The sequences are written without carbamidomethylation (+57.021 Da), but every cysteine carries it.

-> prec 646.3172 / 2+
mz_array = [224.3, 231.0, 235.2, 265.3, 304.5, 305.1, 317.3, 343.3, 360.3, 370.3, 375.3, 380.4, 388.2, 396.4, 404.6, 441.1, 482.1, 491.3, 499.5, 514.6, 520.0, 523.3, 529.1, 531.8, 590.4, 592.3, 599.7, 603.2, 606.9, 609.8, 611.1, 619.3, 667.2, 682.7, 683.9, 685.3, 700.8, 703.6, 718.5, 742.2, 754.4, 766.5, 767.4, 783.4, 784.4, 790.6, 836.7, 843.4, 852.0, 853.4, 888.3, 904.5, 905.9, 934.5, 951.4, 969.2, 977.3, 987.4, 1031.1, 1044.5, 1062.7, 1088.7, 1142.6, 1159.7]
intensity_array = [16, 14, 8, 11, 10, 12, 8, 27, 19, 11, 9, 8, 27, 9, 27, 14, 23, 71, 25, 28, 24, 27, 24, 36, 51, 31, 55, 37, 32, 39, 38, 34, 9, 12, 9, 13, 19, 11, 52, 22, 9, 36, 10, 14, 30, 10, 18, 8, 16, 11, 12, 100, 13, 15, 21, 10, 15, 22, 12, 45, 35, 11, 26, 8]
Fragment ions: y3 +TGK 305.1, y5 +SV 491.3, y6 +V 590.4, y7 +Q 718.5, y8 +W 904.5, y10 +GT 1062.7, y10++ 531.8, b4 388.2, b8 888.3, b10 +VT 1088.7, b4-H2O 370.3, b6-NH3 685.3, b7-H2O 783.4, b7-NH3 784.4
Interpretation: NDGTWQVSVTGK
Probability correct: 99%
Other contenders: none in contention
Mods: none
Formula: C55H86N16O20
Intensity explained: 33%
Bond coverage: 8 of 11
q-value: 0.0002
From protein: Uncharacterized membrane protein YvbJ (yvbJ, O32247)
Protein positions: 397-408
Stretches of unproven order: N1-D2, G3-T4, G11-K12

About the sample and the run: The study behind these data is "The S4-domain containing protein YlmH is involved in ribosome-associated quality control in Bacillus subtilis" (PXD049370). Organism: Bacillus subtilis subsp. subtilis str. 168. Sample conditions: strain: 168; material: cells; medium: LB; extract: anti-FLAG affinity pull-down, in-gel tryptic digest. Enzymatic digestion was performed using trypsin. Recorded on Q Exactive Plus. Fragment masses are of low resolution, good to about 0.5 m/z.